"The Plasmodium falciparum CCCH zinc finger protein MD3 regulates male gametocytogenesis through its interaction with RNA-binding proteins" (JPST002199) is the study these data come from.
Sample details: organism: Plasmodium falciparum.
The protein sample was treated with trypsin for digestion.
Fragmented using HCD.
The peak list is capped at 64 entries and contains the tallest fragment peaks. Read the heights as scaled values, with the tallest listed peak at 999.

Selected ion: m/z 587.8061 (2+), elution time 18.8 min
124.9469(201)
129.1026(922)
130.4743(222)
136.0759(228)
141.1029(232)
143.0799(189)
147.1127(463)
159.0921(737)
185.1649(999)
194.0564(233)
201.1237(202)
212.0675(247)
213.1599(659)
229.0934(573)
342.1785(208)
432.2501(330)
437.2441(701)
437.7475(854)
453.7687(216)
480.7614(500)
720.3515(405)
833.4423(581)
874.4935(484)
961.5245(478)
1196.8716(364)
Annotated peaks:
129.1026 → y1-H2O
147.1127 → y1
212.0675 → b2-NH3
229.0934 → b2
342.1785 → b3
432.2501 → y4
437.2441 → b4-H2O
720.3515 → y7
833.4423 → y8
Call: NNIISSNPSTK
Reliability: confident
PTMs: none; Elemental formula: C48H83N15O19; Calculated mass: 1173.5990 Da; Cleavages seen: 5 of 10; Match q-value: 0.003; Stretches of unproven order: S5-N7, P8-T10